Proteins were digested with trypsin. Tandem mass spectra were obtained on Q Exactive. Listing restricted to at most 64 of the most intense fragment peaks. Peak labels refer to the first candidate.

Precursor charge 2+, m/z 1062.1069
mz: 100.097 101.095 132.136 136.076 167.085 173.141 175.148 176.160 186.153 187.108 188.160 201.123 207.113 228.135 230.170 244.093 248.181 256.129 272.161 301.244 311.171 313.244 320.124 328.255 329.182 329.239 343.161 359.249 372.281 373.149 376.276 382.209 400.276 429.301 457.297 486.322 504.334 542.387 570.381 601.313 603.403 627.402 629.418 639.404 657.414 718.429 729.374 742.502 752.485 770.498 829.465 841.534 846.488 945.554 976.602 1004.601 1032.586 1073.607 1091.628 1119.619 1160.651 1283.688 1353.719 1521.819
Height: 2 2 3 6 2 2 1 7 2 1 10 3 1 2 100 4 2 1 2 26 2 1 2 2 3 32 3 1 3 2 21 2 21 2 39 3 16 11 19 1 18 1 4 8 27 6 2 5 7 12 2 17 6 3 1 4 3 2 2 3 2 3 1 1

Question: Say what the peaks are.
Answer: 376.28 (y1 +K[TMT6plex]); 504.33 (y2 +Q); 603.40 (y3 +V); 718.43 (y4 +D); 846.49 (y5 +Q); 945.55 (y6 +V); 1032.59 (y7 +S); 1119.62 (y8 +S); 1353.72 (y10 +AY); 329.24 (b1 +[TMT6plex]-V); 400.28 (b2 +A); 457.30 (b3 +G); 570.38 (b4 +I); 657.41 (b5 +S); 770.50 (b6 +L); 841.53 (b7 +A); 1004.60 (b8 +Y); 1091.63 (b9 +S); 359.25 (y1-NH3); 486.32 (y2-H2O); 829.47 (y5-NH3); 639.40 (b5-H2O); 752.49 (b6-H2O); 1160.65 (b10-H2O); 301.24 (a1); 372.28 (a2); 429.30 (a3); 542.39 (a4); 629.42 (a5); 742.50 (a6); 976.60 (a8); 187.11 (internal SV); 201.12 (internal IS); 228.14 (internal VQ); 244.09 (internal QD); 272.16 (internal SLA); 329.18 (internal AGIS); 343.16 (internal VQD); 136.08 (imm. Y); 230.17 (cleaved tag)

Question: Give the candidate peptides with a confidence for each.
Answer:
* [TMT6plex]-VAGISLAYSSVQDVQK[TMT6plex] (99%)

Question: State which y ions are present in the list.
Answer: y1, y2, y3, y4, y5, y6, y7, y8 and y10.

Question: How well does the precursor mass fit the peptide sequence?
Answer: By calculation the m/z is 1062.1093, which means an error of -2.2 ppm.